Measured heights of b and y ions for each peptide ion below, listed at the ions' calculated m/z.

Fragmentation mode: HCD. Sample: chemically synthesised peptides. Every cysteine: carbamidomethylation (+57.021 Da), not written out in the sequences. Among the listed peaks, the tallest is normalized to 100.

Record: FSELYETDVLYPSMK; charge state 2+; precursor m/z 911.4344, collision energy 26
147.113 2 y1
235.108 9 b2
278.153 3 y2
364.150 31 b3
365.185 3 y3
462.238 100 y4
477.234 21 b4
625.301 35 y5
640.298 8 b5
673.321 1 y11^2+
738.385 20 y6
769.340 5 b6
794.384 1 y13^2+
837.454 9 y7
870.388 3 b7
952.481 16 y8
985.415 4 b8
1053.529 36 y9
1084.483 8 b9
1182.571 42 y10
1197.567 8 b10
1345.634 44 y11
1360.631 5 b11
1458.719 8 y12
1587.761 3 y13

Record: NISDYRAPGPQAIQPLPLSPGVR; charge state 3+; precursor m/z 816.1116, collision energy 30
175.119 8 y1
228.134 19 b2
315.166 2 b3
363.219 15 y7^2+
428.262 9 y4
430.193 3 b4
515.294 6 y5
600.294 17 b11^2+
635.812 27 b12^2+
692.354 9 b13^2+
725.430 37 y7
749.358 7 b6
820.395 13 b7
838.515 5 y8
935.567 100 y9
974.469 7 b9
1063.626 21 y10
1066.584 5 y20^2+
1110.100 22 y21^2+
1199.580 4 b11
1270.617 8 b12
1383.702 8 b13
1511.760 7 b14

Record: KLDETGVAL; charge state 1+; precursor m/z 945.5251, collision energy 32
203.139 5 y2
242.186 3 b2
357.213 24 b3
486.256 21 b4
587.304 27 b5
589.319 4 y6
644.325 23 b6
743.393 100 b7
814.430 49 b8

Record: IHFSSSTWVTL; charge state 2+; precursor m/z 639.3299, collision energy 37
132.102 34 y1
233.150 100 y2
251.150 50 b2
398.219 35 b3
485.251 8 b4
572.283 10 b5
760.362 26 b7
946.442 31 b8
1045.510 10 b9

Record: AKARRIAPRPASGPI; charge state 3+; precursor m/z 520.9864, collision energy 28
229.155 100 y2
286.176 19 y3
292.193 87 b5^2+
348.735 21 b6^2+
384.254 31 b7^2+
510.831 42 b9^2+
541.298 18 y6
645.891 27 y12^2+
666.902 58 b13^2+
794.452 25 y8
978.573 18 y10

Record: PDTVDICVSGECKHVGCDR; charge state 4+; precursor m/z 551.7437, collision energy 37
175.119 64 y1
213.087 26 b2
290.146 8 y2
314.135 26 b3
372.166 10 y6^2+
413.203 8 b4
507.198 70 y4
516.229 24 y8^2+
528.230 89 b5
606.266 58 y5
609.261 23 y10^2+
641.314 22 b6
652.777 100 y11^2+
702.311 23 y12^2+
743.325 82 y6
782.327 18 y13^2+
871.420 18 y7
1031.451 9 y8
1304.547 8 y11

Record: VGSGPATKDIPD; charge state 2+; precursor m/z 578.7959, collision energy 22
157.097 2 b2
231.098 100 y2
244.129 2 b3
301.151 3 b4
344.182 1 y3
398.203 1 b5
407.209 1 b9^2+
428.724 3 y8^2+
457.235 2 y9^2+
459.209 1 y4
463.751 3 b10^2+
469.241 1 b6
500.751 5 y10^2+
512.277 7 b11^2+
529.262 2 y11^2+
570.288 9 b7
587.304 2 y5
688.351 2 y6
698.383 1 b8
759.388 1 y7
813.410 2 b9
856.441 5 y8
913.463 2 y9
926.494 60 b10
1000.495 1 y10
1057.516 1 y11